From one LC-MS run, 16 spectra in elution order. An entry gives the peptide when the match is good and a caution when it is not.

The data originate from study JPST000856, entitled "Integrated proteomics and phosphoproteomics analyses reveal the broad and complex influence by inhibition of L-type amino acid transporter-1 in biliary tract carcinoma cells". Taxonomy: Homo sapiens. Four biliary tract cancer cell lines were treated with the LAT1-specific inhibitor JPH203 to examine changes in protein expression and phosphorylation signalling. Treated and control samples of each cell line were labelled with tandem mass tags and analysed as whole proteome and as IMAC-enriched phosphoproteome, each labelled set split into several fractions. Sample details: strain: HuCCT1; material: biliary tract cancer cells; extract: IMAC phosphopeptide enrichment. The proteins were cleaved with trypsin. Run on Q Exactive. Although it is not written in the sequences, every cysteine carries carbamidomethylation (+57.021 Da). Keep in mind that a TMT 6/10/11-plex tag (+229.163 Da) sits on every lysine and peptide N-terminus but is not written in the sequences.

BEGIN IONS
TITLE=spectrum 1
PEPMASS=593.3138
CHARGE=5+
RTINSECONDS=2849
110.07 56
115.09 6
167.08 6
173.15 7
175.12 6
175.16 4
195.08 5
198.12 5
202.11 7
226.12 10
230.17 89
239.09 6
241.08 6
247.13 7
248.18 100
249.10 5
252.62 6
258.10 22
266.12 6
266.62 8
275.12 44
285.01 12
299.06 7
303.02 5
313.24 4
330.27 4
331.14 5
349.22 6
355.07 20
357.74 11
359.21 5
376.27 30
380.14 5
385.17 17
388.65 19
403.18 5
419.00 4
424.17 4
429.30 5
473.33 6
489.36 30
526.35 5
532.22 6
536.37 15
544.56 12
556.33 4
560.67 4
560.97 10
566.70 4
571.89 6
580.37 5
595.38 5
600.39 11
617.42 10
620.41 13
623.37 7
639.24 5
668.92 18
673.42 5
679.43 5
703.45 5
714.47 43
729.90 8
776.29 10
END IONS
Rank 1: HHQEEDAGPTQPS[Phospho]PAKPQLK - 85%; HHQEEDAGPT[Phospho]QPSPAKPQLK - 5%
The fragments leave the site open.
Cleavages seen: 7 of 19
Source protein: INO80 complex subunit B (INO80B, Q9C086)
Residues whose order the peaks leave open: H1-S13
Explained peaks, assuming the first:
110.07	immonium H
226.12	internal AGP
230.17	intact tag
349.22	y4-NH3++
357.74	y4++
376.27	y1+
489.36	y2+
526.35	internal PAK
536.37	y5++
571.89	y6++
600.39	y3-NH3+
617.42	y3+
620.41	y7++
703.45	y9-H3PO4++
714.47	y4+

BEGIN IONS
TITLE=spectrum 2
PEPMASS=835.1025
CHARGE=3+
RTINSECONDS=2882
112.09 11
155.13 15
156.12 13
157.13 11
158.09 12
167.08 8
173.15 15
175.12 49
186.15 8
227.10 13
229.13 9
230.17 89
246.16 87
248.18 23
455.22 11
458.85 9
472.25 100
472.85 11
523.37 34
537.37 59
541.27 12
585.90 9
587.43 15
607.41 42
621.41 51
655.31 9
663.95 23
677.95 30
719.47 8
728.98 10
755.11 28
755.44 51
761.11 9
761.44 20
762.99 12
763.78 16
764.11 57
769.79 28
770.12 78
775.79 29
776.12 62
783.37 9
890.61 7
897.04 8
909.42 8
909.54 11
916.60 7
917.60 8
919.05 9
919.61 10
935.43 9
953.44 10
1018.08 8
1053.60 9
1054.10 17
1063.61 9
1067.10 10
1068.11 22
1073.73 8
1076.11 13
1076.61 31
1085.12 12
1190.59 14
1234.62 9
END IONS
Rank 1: KKEPAIT[Phospho]SQNS[Phospho]PEAR - 65%; KKEPAITS[Phospho]QNS[Phospho]PEAR - 35%
The fragments leave the site open.
Source protein: Transcription elongation factor A protein 1 (TCEA1, P23193)
Explained peaks, assuming the first:
112.09	immonium R-NH3
158.09	y1-NH3+
175.12	y1+
229.13	y2-NH3+
230.17	intact tag
246.16	y2+
455.22	y4-NH3+
472.25	y4+
472.85	b2++
537.37	b3++
541.27	y5-H3PO4+
585.90	b4++
587.43	b1+
621.41	b5++
655.31	y6-H3PO4+
677.95	b6++
719.47	b7-H3PO4++
762.99	b8-H3PO4++
783.37	y7-H3PO4+
1073.73	b3+

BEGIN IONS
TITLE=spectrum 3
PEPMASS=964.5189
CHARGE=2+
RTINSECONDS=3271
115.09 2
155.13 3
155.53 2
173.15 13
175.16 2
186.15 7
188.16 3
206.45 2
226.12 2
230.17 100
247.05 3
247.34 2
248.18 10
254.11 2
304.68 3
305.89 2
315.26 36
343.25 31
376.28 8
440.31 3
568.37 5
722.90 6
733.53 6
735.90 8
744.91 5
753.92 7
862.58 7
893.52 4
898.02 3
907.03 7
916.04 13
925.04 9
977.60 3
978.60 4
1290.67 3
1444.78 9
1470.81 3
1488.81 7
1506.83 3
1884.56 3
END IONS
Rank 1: LPQTS[Phospho]DDEKK - 50%; LPQT[Phospho]SDDEKK - 45%
The fragments leave the site open.
Source protein: SRA stem-loop-interacting RNA-binding protein, mitochondrial (SLIRP, Q9GZT3)
Explained peaks, assuming the first:
230.17	intact tag
315.26	a1+
343.25	b1+
376.28	y1+
440.31	b2+
568.37	b3+
733.53	y2+
862.58	y3+
977.60	y4+

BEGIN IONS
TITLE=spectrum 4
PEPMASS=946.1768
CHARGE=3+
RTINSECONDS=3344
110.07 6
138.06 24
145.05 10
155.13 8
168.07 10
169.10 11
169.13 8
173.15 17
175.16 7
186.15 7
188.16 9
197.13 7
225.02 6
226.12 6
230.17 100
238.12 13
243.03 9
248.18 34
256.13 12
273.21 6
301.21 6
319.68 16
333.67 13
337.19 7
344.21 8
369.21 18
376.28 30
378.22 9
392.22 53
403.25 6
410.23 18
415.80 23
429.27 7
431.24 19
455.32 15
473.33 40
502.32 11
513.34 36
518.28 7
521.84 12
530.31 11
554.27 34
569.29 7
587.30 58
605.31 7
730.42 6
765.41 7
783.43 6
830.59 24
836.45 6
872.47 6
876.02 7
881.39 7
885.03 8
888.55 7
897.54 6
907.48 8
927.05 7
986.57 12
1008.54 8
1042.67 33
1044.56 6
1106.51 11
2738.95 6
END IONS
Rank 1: NSSSPVAATPASVNTT[Phospho]PDKPK - 35%; NSSS[Phospho]PVAATPASVNTTPDKPK - 35%; NSSSPVAAT[Phospho]PASVNTTPDKPK - 10%; NSSSPVAATPAS[Phospho]VNTTPDKPK - 10%
The fragments leave the site open.
Source protein: Transcription factor HES-1 (HES1, Q14469)
Explained peaks, assuming the first:
230.17	intact tag
238.12	internal PAS-H2O
256.13	internal PAS
344.21	b1+
376.28	y1+
403.25	a2+
415.80	y3++
431.24	b2+
455.32	y2-H2O+
473.33	y2+
518.28	b3+
521.84	y5++
587.30	b4-H2O+
605.31	b4+
783.43	b6-H2O+
830.59	y3+
872.47	b7+
1042.67	y5+

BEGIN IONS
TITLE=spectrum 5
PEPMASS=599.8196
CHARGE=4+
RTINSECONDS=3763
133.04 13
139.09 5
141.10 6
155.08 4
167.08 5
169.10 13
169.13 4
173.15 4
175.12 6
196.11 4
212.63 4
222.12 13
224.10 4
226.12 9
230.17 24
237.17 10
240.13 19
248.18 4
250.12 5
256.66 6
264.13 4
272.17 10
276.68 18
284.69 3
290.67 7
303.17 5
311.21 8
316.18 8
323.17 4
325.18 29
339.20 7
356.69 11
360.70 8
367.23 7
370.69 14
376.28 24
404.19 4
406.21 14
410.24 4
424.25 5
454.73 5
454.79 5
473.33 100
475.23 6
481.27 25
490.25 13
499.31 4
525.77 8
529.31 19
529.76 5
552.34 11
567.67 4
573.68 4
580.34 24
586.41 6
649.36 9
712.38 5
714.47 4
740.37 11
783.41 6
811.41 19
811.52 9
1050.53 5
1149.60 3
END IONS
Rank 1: HGGVCAPAAVATS[Phospho]PPGAIPK - 85%; HGGVCAPAAVAT[Phospho]SPPGAIPK - 15%
The fragments leave the site open.
Cleavages seen: 16 of 19
Source protein: Transforming acidic coiled-coil-containing protein 3 (TACC3, Q9Y6A5)
Residues whose order the peaks leave open: A11-S13, G16-A17
Explained peaks, assuming the first:
133.04	immonium C(cam)
141.10	internal AP-CO
155.08	internal PG
169.10	internal AP
212.63	b2++
226.12	internal PGA
230.17	intact tag
237.17	y2++
240.13	internal APA
290.67	b4++
323.17	internal PPGA
339.20	internal PAAV
367.23	b1+
370.69	b5++
376.28	y1+
406.21	b6++
410.24	internal PAAVA
424.25	b2+
454.73	b7++
454.79	y7++
473.33	y2+
481.27	b3+
490.25	b8++
525.77	b9++
552.34	a4+
580.34	b4+
586.41	y3+
712.38	a5+
714.47	y5+
740.37	b5+
783.41	a6+
811.41	b6+
811.52	y6+
1050.53	b9+
1149.60	b10+

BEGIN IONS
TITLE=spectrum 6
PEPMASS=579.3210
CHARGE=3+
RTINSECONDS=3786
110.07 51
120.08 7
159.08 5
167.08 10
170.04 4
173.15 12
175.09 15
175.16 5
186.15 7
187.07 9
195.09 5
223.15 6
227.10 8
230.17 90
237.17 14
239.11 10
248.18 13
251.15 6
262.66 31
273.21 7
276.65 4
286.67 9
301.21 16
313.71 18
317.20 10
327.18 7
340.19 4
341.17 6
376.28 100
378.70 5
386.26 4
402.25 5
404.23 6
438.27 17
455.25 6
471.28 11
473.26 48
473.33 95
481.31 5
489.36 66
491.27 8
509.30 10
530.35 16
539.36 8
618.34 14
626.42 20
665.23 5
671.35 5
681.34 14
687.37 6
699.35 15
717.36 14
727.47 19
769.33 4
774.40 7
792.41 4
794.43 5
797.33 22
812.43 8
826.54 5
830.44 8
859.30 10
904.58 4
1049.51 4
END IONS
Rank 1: SSS[Phospho]PELVTHLK - 98%
Cleavages seen: 8 of 10
Source protein: Rho GTPase-activating protein 1 (ARHGAP1, Q07960)
Residues whose order the peaks leave open: S3-E5
Explained peaks:
110.07	immonium H
230.17	intact tag
313.71	y3++
317.20	b1+
340.19	internal PEL
376.28	y1+
404.23	b2+
473.26	b3-H3PO4+
489.36	y2+
626.42	y3+
699.35	b5-H3PO4+
727.47	y4+
769.33	a5+
797.33	b5+
812.43	b6-H3PO4+
826.54	y5+

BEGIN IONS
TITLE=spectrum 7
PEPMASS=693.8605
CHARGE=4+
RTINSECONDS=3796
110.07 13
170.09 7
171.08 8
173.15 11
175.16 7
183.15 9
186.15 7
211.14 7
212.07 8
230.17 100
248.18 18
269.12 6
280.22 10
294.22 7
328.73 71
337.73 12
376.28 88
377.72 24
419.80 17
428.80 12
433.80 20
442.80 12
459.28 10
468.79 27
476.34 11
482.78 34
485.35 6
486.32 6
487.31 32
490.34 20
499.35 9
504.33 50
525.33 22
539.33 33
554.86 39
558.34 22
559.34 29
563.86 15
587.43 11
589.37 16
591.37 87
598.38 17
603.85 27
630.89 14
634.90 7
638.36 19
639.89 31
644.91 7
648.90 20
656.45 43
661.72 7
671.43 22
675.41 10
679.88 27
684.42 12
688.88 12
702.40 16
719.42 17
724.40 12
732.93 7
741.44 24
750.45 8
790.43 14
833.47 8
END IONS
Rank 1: KS[Phospho]PLIESTANMDNNQSQK - 99%
Cleavages seen: 11 of 17
Source protein: Protein phosphatase 1 regulatory subunit 12A (PPP1R12A, O14974)
Residues whose order the peaks leave open: P3-L4, S7-N10, M11-N13
Explained peaks:
183.15	internal PL-CO
211.14	internal PL
230.17	intact tag
294.22	b1++
328.73	b2-H3PO4++
376.28	y1+
377.72	b2++
433.80	b4-H3PO4++
482.78	b4++
486.32	y2-H2O+
487.31	y2-NH3+
490.34	b5-H3PO4++
504.33	y2+
539.33	b5++
554.86	b6-H3PO4++
587.43	b1+
591.37	y3+
598.38	b7-H3PO4++
603.85	b6++
638.36	b7-H2O++
648.90	b8-H3PO4++
656.45	b2-H3PO4+
684.42	b9-H3PO4++
688.88	b8-H2O++
702.40	y4-NH3+
719.42	y4+
724.40	b9-H2O++
741.44	b10-H3PO4++
790.43	b10++
833.47	y5+

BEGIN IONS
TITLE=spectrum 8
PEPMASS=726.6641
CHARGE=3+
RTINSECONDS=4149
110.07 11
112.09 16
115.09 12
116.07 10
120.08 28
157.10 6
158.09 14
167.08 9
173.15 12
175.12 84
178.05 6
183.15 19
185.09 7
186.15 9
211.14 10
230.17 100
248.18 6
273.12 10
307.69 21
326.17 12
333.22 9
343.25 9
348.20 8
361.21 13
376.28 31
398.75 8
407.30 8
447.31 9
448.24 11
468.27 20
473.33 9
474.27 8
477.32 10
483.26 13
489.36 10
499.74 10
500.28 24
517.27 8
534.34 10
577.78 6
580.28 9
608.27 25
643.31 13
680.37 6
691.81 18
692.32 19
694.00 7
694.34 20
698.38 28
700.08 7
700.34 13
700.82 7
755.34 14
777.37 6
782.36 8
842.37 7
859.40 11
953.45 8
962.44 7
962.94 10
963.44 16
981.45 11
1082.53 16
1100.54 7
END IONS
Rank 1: MSCFSRPSMS[Phospho]PTPLDR - 90%; MSCFSRPS[Phospho]MSPTPLDR - 5%
The fragments leave the site open.
Cleavages seen: 9 of 15
Source protein: Serine/arginine repetitive matrix protein 2 (SRRM2, Q9UQ35)
Residues whose order the peaks leave open: P7-S10, P11-T12, P13-D15
Explained peaks, assuming the first:
112.09	immonium R-NH3
120.08	immonium F
158.09	y1-NH3+
175.12	y1+
230.17	intact tag
273.12	y2-NH3+
326.17	internal PLD
333.22	a1+
361.21	b1+
448.24	b2+
483.26	y4-NH3+
499.74	b6++
500.28	y4+
580.28	a3+
608.27	b3+
680.37	y6-H2O+
691.81	b10-H3PO4++
692.32	b10-H3PO4++ iso1
694.00	parent-H3PO4+++
698.38	y6+
755.34	b4+
842.37	b5+
953.45	b15-H3PO4++
981.45	b6-NH3+
1082.53	y10-H3PO4+

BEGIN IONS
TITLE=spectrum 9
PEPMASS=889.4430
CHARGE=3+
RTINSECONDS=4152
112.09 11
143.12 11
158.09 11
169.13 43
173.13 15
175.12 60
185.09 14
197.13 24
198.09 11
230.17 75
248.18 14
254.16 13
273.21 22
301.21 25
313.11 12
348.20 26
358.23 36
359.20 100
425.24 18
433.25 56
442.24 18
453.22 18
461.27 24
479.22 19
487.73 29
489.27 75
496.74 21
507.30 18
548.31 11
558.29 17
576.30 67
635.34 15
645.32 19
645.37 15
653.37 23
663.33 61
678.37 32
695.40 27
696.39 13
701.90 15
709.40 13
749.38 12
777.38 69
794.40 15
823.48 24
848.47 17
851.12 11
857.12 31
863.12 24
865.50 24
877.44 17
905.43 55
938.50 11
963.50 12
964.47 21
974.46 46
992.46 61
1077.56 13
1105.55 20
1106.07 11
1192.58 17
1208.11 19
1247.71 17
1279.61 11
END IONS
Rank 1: AGMSSNQSISSPVLDAVPRT[Phospho]PSR - 98%
Cleavages seen: 13 of 22
Source protein: Serine/arginine repetitive matrix protein 2 (SRRM2, Q9UQ35)
Residues whose order the peaks leave open: P12-T20, P21-S22
Explained peaks:
112.09	immonium R-NH3
158.09	y1-NH3+
169.13	internal PV-CO
175.12	y1+
185.09	internal SP
197.13	internal PV
230.17	intact tag
254.16	internal PR
273.21	a1+
301.21	b1+
348.20	y6-H3PO4++
358.23	b2+
359.20	y3+
425.24	internal PVLD
433.25	y8-H3PO4++
442.24	y4-H3PO4+
461.27	a3+
489.27	b3+
548.31	a4+
558.29	b4-H2O+
576.30	b4+
635.34	a5+
645.32	b5-H2O+
645.37	y12-H3PO4++
663.33	b5+
695.40	y6-H3PO4+
749.38	a6+
777.38	b6+
865.50	y8-H3PO4+
877.44	a7+
905.43	b7+
964.47	a8+
974.46	b8-H2O+
992.46	b8+
1077.56	a9+
1105.55	b9+
1106.07	y21-H3PO4++
1192.58	b10+
1279.61	b11+

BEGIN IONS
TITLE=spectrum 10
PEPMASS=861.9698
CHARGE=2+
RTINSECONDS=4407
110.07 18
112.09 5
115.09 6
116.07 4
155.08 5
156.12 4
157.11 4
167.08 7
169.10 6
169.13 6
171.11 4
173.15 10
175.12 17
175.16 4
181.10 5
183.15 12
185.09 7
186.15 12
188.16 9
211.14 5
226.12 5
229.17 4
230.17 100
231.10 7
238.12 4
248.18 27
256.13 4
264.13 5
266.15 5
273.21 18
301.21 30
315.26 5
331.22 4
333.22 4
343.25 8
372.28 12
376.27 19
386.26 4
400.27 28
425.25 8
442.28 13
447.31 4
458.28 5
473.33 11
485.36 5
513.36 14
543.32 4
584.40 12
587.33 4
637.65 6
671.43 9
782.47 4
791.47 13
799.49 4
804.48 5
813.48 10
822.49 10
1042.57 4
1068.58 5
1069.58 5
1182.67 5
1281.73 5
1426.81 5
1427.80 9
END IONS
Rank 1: AVLASQTS[Phospho]LTPLGR - 45%; AVLASQT[Phospho]SLTPLGR - 45%; AVLASQTSLT[Phospho]PLGR - 5%
The fragments leave the site open.
Source protein: Syntaxin-binding protein 4 (STXBP4, Q6ZWJ1)
Explained peaks, assuming the first:
112.09	immonium R-NH3
157.11	y1-H2O+
175.12	y1+
230.17	intact tag
273.21	a1+
301.21	b1+
372.28	a2+
400.27	b2+
425.25	y4-NH3+
442.28	y4+
485.36	a3+
513.36	b3+
543.32	y5+
584.40	b4+
671.43	b5+
782.47	b6-NH3+
799.49	b6+

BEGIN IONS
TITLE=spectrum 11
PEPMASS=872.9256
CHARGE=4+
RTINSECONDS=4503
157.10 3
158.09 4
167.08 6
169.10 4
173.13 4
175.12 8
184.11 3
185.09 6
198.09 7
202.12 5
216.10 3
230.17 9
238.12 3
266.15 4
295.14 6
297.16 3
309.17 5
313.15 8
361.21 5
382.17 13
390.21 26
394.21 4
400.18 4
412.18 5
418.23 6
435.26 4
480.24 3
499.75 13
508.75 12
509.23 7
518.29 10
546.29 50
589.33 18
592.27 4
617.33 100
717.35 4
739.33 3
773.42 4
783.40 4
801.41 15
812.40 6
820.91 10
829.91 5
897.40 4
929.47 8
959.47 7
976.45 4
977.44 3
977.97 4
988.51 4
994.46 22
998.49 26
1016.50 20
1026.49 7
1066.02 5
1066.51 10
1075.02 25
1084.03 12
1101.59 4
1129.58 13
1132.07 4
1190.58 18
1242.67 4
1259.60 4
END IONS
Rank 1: MGQAPSQSLLPPAQDQPRS[Phospho]PVPSAFSDQSR - 99%
Cleavages seen: 16 of 29
Source protein: Serine/arginine repetitive matrix protein 2 (SRRM2, Q9UQ35)
Residues whose order the peaks leave open: P5-S6, P11-S19, P20-V21, S23-A24, S26-D27, Q28-S29
Explained peaks:
157.10	internal PS-CO
158.09	y1-NH3+
167.08	internal PS-H2O
169.10	internal AP
175.12	y1+
185.09	internal PS
198.09	internal SQ-H2O
216.10	internal SQ
230.17	intact tag
266.15	internal PPA
295.14	internal PSQ-H2O
297.16	internal QAP
313.15	internal PSQ
361.21	b1+
390.21	y3+
394.21	internal PPAQ
400.18	internal PSQS
412.18	internal PAQD
418.23	b2+
518.29	a3+
546.29	b3+
589.33	a4+
592.27	y5+
617.33	b4+
739.33	y6+
773.42	a6+
783.40	b6-H2O+
801.41	b6+
820.91	y15-H3PO4++
897.40	y8+
929.47	b7+
976.45	y9-H2O+
977.44	y9-NH3+
977.97	y18-H3PO4++
988.51	a8+
994.46	y9+
998.49	b8-H2O+
1016.50	b8+
1026.49	y19-H3PO4++
1075.02	y20-H3PO4++
1101.59	a9+
1129.58	b9+
1190.58	y11+
1242.67	b10+
1259.60	y12-H3PO4+

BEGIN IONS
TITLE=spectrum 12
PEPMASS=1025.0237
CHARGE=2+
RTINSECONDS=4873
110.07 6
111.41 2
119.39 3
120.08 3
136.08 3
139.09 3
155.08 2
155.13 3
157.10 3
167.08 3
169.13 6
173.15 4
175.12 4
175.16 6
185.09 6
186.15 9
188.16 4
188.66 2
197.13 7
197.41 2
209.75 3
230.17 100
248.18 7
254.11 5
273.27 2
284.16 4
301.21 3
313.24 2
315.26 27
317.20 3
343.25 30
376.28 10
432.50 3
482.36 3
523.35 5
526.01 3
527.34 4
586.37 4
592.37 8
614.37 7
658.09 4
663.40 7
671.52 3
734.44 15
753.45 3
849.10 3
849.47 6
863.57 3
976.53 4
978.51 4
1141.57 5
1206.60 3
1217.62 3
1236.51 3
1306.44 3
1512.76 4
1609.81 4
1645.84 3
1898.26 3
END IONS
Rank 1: LPSSPVYEDAAS[Phospho]FK - 99%
Cleavages seen: 6 of 13
Source protein: Src substrate cortactin (CTTN, Q14247)
Residues whose order the peaks leave open: P2-S3, P5-D9, A10-S12
Explained peaks:
120.08	immonium F
136.08	immonium Y
230.17	intact tag
284.16	internal SPV
315.26	a1+
343.25	b1+
376.28	y1+
523.35	y2+
527.34	b3+
586.37	a4+
592.37	y3-H3PO4+
614.37	b4+
663.40	y4-H3PO4+
734.44	y5-H3PO4+
849.47	y6-H3PO4+
978.51	y7-H3PO4+
1141.57	y8-H3PO4+
1217.62	b9+

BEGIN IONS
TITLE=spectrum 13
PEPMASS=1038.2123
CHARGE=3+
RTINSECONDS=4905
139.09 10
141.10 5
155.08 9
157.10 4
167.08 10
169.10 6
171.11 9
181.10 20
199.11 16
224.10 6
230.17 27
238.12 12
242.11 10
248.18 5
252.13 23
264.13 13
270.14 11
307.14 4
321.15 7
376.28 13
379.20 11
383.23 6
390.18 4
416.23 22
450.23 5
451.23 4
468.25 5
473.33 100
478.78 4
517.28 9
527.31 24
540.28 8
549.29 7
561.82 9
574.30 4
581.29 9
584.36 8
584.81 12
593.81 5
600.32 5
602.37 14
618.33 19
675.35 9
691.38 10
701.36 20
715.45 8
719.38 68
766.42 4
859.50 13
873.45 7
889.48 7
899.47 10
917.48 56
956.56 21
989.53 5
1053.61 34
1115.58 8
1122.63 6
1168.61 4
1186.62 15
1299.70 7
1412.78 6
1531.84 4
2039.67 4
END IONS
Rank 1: ADTTTPTPTAILAPGSPAS[Phospho]PPGSLEPK - 95%
Cleavages seen: 16 of 26
Source protein: Bromodomain-containing protein 2 (BRD2, P25440)
Residues whose order the peaks leave open: A1-D2, P6-T7, P8-T9, A13-S19, G22-S23
Explained peaks:
141.10	internal AP-CO
155.08	internal PG
169.10	internal AP
171.11	internal TP-CO
181.10	internal TP-H2O
199.11	internal TP
224.10	internal PGS-H2O
230.17	intact tag
242.11	internal PGS
252.13	internal PPG
270.14	internal PTA
376.28	y1+
383.23	internal PTAI
416.23	b2+
468.25	internal PTPTA
473.33	y2+
478.78	y7++
517.28	b3+
527.31	y8++
561.82	y9-H3PO4++
581.29	internal PPGSLE
584.36	y3-H2O+
600.32	b4-H2O+
602.37	y3+
618.33	b4+
691.38	a5+
701.36	b5-H2O+
715.45	y4+
719.38	b5+
766.42	y14-H3PO4++
859.50	y6+
889.48	a7+
899.47	b7-H2O+
917.48	b7+
956.56	y7+
1053.61	y8+
1115.58	b9+
1122.63	y9-H3PO4+
1168.61	b10-H2O+
1186.62	b10+
1299.70	b11+
1412.78	b12+
1531.84	y14-H3PO4+

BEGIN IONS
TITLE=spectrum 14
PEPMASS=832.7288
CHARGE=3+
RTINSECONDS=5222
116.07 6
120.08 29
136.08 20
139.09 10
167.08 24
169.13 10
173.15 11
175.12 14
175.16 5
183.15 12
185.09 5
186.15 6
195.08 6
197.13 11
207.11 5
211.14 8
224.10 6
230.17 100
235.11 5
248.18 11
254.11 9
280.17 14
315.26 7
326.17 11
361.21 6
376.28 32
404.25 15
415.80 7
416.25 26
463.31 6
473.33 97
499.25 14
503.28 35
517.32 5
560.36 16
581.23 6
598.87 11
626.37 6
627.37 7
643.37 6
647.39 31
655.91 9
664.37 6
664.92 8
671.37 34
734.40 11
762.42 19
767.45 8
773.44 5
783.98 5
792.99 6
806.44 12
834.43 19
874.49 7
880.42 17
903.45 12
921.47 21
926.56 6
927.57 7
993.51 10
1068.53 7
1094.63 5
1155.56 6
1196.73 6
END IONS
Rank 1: WSPAYSFSSDS[Phospho]PLDSSPK - 80%; WSPAYSFSS[Phospho]DSPLDSSPK - 15%
The fragments leave the site open.
Source protein: Diacylglycerol lipase-beta (DAGLB, Q8NCG7)
Explained peaks, assuming the first:
120.08	immonium F
136.08	immonium Y
167.08	internal SP-H2O
183.15	internal PL-CO
185.09	internal SP
207.11	internal AY-CO
211.14	internal PL
230.17	intact tag
235.11	internal AY
326.17	internal PLD
376.28	y1+
416.25	b1+
473.33	y2+
503.28	b2+
560.36	y3+
643.37	a4+
647.39	y4+
671.37	b4+
762.42	y5+
806.44	a5+
834.43	b5+
903.45	b6-H2O+
921.47	b6+
1068.53	b7+
1155.56	b8+

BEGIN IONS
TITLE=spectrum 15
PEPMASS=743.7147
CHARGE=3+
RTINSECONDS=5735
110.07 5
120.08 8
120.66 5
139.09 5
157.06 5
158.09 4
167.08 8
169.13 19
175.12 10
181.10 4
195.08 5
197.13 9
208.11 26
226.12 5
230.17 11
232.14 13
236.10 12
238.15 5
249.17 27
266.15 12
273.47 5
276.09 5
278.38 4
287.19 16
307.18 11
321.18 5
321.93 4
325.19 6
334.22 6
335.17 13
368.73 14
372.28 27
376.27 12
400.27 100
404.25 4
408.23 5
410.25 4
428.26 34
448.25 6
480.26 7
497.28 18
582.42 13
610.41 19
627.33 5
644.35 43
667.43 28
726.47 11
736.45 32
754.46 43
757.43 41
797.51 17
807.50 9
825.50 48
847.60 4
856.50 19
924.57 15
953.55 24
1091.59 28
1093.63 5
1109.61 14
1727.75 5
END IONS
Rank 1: GLPLGSAVSS[Phospho]PVLFS[Phospho]PVGR - 85%; GLPLGSAVS[Phospho]SPVLFS[Phospho]PVGR - 15%
The fragments leave the site open.
Cleavages seen: 10 of 18
Source protein: Nuclear pore complex protein Nup133 (NUP133, Q8WUM0)
Residues whose order the peaks leave open: P3-L4, S9-S15, P16-V17
Explained peaks, assuming the first:
120.08	immonium F
158.09	y1-NH3+
169.13	internal PV-CO
175.12	y1+
197.13	internal PV
230.17	intact tag
232.14	y2+
287.19	b1+
372.28	a2+
400.27	b2+
410.25	y4-H2O+
428.26	y4+
497.28	y5-H3PO4+
582.42	a4+
610.41	b4+
644.35	y6-H3PO4+
667.43	b5+
726.47	a6+
736.45	b6-H2O+
754.46	b6+
757.43	y7-H3PO4+
797.51	a7+
807.50	b7-H2O+
825.50	b7+
856.50	y8-H3PO4+
924.57	b8+
953.55	y9-H3PO4+

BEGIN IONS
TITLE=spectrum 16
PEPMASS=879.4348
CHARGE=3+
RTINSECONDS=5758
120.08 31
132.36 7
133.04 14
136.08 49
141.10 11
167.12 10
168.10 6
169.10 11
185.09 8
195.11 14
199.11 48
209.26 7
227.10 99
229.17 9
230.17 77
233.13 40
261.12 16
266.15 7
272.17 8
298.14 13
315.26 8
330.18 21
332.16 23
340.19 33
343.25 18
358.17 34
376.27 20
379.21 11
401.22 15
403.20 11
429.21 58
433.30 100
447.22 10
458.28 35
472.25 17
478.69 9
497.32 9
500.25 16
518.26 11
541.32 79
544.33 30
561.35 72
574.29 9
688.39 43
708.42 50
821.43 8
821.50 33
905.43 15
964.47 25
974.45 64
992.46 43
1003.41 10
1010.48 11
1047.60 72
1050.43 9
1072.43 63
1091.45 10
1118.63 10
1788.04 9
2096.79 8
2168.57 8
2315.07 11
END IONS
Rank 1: LDT[Phospho]FCGSPPYAAPELFQGK - 99%
Cleavages seen: 10 of 18
Residues whose order the peaks leave open: T3-G6, S7-A11, P13-E14
Explained peaks:
120.08	immonium F
133.04	immonium C(cam)
136.08	immonium Y
141.10	internal AP-CO
167.12	internal PP-CO
169.10	internal AP
185.09	internal SP
195.11	internal PP
199.11	internal PE-CO
227.10	internal PE
230.17	intact tag
233.13	internal PY-CO
261.12	internal PY
298.14	internal APE
315.26	a1+
332.16	internal PYA
340.19	internal PEL
343.25	b1+
358.17	internal PPY
376.27	y1+
403.20	internal PYAA
429.21	internal PPYA
433.30	y2+
458.28	b2+
500.25	internal PPYAA
518.26	internal ELFQ
541.32	b3-H3PO4+
544.33	y3-NH3+
561.35	y3+
688.39	b4-H3PO4+
708.42	y4+
821.50	y5+
905.43	b6-H3PO4+
992.46	b7-H3PO4+
1003.41	b6+
1047.60	y7+
1072.43	b7-H2O+
1118.63	y8+